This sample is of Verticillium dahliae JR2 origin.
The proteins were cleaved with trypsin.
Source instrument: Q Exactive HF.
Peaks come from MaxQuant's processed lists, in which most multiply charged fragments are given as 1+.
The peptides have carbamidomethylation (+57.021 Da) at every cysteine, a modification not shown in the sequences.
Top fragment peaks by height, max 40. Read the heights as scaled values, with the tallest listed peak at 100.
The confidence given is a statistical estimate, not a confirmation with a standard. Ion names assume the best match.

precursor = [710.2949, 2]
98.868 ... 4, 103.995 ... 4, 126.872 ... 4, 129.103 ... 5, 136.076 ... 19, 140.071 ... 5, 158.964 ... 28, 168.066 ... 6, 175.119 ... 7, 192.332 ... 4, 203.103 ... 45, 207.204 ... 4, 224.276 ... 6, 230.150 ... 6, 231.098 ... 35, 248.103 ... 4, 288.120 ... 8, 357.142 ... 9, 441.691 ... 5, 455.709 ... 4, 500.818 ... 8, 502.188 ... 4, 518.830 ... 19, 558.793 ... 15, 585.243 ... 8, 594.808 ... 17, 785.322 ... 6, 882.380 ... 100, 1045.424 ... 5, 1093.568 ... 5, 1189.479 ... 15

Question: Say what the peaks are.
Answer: Imm-Y (136.076), y1 (175.119), a2 (203.103), b2 (231.098), b3 (288.120), b4-18 (357.142), y7^2+ (441.691), y4 (585.243), y6 (785.322), y7 (882.380), y8 (1045.424), y10 (1189.479)

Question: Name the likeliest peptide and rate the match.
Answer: TEGSYPAEYSCR [near certain, 99%]

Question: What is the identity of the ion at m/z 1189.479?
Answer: The m/z 1189.479 peak is y10, meaning the last 10 residues (GSYPAEYSCR), charge 1+.

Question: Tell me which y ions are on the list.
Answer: y1, y4, y6, y7, y8 and y10.

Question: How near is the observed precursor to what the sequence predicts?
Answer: Theory gives m/z 710.2959; the error is then -1.4 ppm.